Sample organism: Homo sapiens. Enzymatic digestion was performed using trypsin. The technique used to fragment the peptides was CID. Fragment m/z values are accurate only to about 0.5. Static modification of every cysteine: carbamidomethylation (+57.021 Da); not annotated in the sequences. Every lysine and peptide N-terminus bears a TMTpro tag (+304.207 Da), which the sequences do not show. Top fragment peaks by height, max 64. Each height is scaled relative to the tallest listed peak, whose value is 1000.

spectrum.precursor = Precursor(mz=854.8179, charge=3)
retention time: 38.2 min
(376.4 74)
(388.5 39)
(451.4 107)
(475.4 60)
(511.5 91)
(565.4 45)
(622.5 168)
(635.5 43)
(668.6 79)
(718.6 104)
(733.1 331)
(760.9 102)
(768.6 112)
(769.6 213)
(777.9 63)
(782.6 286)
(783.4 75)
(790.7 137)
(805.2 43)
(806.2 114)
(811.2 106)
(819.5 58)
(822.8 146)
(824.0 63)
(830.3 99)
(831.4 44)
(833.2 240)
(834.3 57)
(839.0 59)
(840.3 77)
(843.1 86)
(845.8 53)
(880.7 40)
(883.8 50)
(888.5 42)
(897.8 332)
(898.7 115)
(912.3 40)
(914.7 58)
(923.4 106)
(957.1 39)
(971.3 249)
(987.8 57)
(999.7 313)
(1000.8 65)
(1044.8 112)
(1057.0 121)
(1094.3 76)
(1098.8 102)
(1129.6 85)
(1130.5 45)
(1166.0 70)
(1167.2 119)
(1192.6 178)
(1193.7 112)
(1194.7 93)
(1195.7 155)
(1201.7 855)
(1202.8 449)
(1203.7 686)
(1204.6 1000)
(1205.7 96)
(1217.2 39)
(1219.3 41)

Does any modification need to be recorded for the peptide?
No, none to report.

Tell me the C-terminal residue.
Lysine, K.

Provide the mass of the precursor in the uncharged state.
Subtract 1.00728 from the m/z and multiply the result by 3: 2561.432 Da.

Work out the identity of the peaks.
[(451.4, "y1 +K"), (565.4, "y2 +N"), (622.5, "y3 +G"), (769.6, "y4 +F"), (999.7, "y6 +TE"), (1098.8, "y7 +V"), (923.4, "y11²⁺"), (987.8, "y12²⁺ +E"), (1044.8, "y13²⁺ +N"), (1094.3, "y14²⁺ +V"), (376.4, "b1 +A"), (475.4, "b2 +V"), (718.6, "b4 +NE"), (668.6, "b7²⁺ +QGK"), (733.1, "b8²⁺ +E"), (782.6, "b9²⁺ +V"), (833.2, "b10²⁺ +T"), (897.8, "b11²⁺ +E"), (971.3, "b12²⁺ +F"), (1057.0, "b14²⁺ +GN"), (880.7, "y5-H2O"), (1000.8, "y6 iso1")]

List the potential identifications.
AVNEQGKEVTEFGNK
Confidence: 99%
Next best: n/a

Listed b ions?
b1, b2, b4, b7, b8, b9, b10, b11, b12 and b14.

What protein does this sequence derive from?
Prostaglandin E synthase 2 (PTGES2, Q9H7Z7), residues 194 to 208.